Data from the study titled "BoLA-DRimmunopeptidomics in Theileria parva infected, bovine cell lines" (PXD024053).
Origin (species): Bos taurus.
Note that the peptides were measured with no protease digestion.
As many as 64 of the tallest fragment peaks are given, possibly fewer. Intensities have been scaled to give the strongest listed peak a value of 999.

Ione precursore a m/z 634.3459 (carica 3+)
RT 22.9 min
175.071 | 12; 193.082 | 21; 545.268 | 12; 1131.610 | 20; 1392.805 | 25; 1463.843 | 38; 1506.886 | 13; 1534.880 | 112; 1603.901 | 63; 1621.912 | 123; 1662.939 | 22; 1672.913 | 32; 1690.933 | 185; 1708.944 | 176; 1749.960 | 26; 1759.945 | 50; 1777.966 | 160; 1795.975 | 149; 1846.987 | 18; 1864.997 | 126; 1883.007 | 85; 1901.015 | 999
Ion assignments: 193.082 [y2 +SS], 1131.610 [y12], 545.268 [b5], 1392.805 [b13], 1463.843 [b14 +A], 1534.880 [b15 +A], 1621.912 [b16 +S], 1708.944 [b17 +S], 1795.975 [b18 +S], 175.071 [y2-H2O], 1603.901 [b16-H2O], 1690.933 [b17-H2O], 1777.966 [b18-H2O], 1506.886 [a15], 1901.015 [prec]
Best hit: REGTTPKPKRAAVAASSSS, 90%
Mods: none
Molecular formula: C78H137N27O28
Calculated mass: 1900.0126 Da
Intensity explained: 86%
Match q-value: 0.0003